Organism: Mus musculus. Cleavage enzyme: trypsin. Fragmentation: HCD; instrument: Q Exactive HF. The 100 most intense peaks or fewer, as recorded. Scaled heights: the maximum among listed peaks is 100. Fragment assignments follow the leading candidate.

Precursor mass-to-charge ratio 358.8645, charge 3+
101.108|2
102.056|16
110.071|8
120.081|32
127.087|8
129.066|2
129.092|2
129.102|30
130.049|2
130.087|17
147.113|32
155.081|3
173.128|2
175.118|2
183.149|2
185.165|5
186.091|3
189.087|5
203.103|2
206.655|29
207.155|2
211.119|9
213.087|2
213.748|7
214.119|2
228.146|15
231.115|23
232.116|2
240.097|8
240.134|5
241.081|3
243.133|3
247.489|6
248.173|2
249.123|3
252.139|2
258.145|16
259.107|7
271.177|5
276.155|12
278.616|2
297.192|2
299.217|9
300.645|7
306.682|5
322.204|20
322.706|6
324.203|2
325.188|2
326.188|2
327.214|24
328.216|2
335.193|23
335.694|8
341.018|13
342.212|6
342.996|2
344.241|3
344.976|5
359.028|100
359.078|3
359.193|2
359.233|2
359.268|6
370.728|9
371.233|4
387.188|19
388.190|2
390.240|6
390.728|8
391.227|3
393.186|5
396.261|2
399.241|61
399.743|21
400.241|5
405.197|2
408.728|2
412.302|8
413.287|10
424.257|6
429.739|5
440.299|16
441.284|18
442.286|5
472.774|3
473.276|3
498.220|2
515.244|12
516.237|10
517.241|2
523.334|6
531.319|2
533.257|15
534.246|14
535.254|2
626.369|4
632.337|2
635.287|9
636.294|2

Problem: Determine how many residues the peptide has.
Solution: Number of residues: 9.

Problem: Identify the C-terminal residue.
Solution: K = lysine.

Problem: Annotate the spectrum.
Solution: 147.113 y1, 129.102 y1-H2O, 327.214 b3, 387.188 y3-H2O, 130.087 y1-NH3, 440.299 b4, 102.056 immonium E, 258.145 y2-H2O, 228.146 b2, 534.246 y4, 276.155 y2, 635.287 y5, 299.217 a3, 211.119 b2-NH3, 412.302 a4, 523.334 b5-H2O, 271.177 b5++, 535.254 y4 iso1, 101.108 immonium K, 636.294 y5 iso1, 388.190 y3-H2O iso1, 328.216 b3 iso1, 405.197 y3, 203.103 y3++

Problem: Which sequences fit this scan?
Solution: ARVITEEEK
Est. probability: 99%